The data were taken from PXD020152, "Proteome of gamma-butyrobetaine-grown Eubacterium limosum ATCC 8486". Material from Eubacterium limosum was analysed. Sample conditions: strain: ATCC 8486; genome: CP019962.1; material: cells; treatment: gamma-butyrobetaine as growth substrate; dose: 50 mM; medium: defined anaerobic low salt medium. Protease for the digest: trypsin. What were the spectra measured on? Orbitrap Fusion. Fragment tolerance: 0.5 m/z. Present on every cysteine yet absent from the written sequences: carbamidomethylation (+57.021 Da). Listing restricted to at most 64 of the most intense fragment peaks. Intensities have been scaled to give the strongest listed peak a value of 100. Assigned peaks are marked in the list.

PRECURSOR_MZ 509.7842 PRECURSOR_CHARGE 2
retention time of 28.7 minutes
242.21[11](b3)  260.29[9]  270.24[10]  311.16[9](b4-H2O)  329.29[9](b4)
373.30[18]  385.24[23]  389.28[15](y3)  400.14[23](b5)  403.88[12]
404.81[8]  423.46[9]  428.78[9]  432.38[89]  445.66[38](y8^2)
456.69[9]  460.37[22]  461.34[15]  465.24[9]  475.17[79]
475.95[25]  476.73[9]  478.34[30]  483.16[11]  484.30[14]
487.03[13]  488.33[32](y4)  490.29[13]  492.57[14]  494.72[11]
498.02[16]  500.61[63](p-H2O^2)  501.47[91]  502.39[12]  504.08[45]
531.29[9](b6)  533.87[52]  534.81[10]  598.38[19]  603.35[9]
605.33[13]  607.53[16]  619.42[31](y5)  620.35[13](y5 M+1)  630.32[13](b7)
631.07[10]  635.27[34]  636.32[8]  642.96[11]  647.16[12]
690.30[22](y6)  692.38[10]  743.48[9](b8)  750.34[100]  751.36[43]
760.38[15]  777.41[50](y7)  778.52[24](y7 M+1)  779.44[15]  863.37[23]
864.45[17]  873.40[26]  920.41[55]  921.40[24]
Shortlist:
* AGLSAMVLEK, 99%
PTMs: none
Molecular formula: C44H79N11O14S
Precursor error: +1.0 ppm
Matched intensity: 24%
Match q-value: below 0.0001
Order taken from the database: A1-G2, E9-K10